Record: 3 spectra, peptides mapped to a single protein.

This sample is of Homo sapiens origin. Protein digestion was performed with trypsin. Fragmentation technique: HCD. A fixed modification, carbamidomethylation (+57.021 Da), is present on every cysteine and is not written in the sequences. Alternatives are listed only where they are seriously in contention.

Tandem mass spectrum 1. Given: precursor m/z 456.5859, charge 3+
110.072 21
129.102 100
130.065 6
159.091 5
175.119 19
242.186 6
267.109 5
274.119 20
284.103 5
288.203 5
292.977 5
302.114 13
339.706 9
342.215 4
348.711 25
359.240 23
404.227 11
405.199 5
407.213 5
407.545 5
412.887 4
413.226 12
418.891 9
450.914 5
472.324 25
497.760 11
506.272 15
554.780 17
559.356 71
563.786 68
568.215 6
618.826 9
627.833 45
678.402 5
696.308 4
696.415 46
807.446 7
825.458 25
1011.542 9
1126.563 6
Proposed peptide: LKDWEHSIALR (prob. 0.99)
Fragment annotation:
110.072 21 immonium H
129.102 100 unassigned
130.065 6 unassigned
159.091 5 immonium W
175.119 19 y1
242.186 6 b2
267.109 5 int EH
274.119 20 int DW-CO
284.103 5 unassigned
288.203 5 y2
292.977 5 unassigned
302.114 13 int DW
339.706 9 y6-H2O 2+
342.215 4 y3-NH3
348.711 25 y6 2+
359.240 23 y3
404.227 11 y7-H2O 2+
405.199 5 b6 2+
407.213 5 unassigned
407.545 5 unassigned
412.887 4 unassigned
413.226 12 unassigned
418.891 9 y10 3+
450.914 5 precursor-NH3 3+
472.324 25 y4
497.760 11 y8-NH3 2+
506.272 15 y8 2+
554.780 17 y9-H2O 2+
559.356 71 y5
563.786 68 y9 2+
568.215 6 int DWEH
618.826 9 y10-H2O 2+
627.833 45 y10 2+
678.402 5 y6-H2O
696.308 4 unassigned
696.415 46 y6
807.446 7 y7-H2O
825.458 25 y7
1011.542 9 y8
1126.563 6 y9

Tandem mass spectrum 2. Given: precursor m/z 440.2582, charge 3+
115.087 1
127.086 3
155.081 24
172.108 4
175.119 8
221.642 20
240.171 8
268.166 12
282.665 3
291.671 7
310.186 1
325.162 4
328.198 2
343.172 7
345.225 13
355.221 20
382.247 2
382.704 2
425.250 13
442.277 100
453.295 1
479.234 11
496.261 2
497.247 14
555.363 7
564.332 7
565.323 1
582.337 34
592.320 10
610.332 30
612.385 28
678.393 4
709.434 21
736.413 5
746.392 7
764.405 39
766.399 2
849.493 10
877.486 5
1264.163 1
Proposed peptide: EGRPGIPGLPGLR (prob. 0.99)
Fragment annotation:
115.087 1 unassigned
127.086 3 int PG-CO
155.081 24 int PG
172.108 4 unassigned
175.119 8 y1
221.642 20 y4 2+
240.171 8 unassigned
268.166 12 int PGI
282.665 3 unassigned
291.671 7 unassigned
310.186 1 unassigned
325.162 4 b3-H2O
328.198 2 y3-NH3
343.172 7 b3
345.225 13 y3
355.221 20 y7 2+
382.247 2 unassigned
382.704 2 b8 2+
425.250 13 y4-NH3
442.277 100 y4
453.295 1 unassigned
479.234 11 b5-H2O
496.261 2 unassigned
497.247 14 b5
555.363 7 y5
564.332 7 unassigned
565.323 1 unassigned
582.337 34 a6
592.320 10 b6-H2O
610.332 30 b6
612.385 28 y6
678.393 4 unassigned
709.434 21 y7
736.413 5 a8
746.392 7 b8-H2O
764.405 39 b8
766.399 2 unassigned
849.493 10 a9
877.486 5 b9
1264.163 1 unassigned

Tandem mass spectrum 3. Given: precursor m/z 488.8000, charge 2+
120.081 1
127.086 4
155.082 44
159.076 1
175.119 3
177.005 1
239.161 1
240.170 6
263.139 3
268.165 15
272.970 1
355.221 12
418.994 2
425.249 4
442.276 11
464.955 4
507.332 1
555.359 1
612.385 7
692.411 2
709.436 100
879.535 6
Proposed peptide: PGIPGLPGLR (prob. 0.99)
Fragment annotation:
120.081 1 unassigned
127.086 4 a2
155.082 44 b2
159.076 1 unassigned
175.119 3 y1
177.005 1 unassigned
239.161 1 unassigned
240.170 6 a3
263.139 3 unassigned
268.165 15 b3
272.970 1 unassigned
355.221 12 y7 2+
418.994 2 unassigned
425.249 4 y4-NH3
442.276 11 y4
464.955 4 unassigned
507.332 1 unassigned
555.359 1 y5
612.385 7 y6
692.411 2 y7-NH3
709.436 100 y7
879.535 6 y9

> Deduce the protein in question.
Scavenger receptor class A member 5 (SCARA5, Q6ZMJ2).

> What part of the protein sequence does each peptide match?
LKDWEHSIALR (289-299), EGRPGIPGLPGLR (320-332), PGIPGLPGLR (323-332).

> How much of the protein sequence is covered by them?
24 of 495 residues, which is 5%.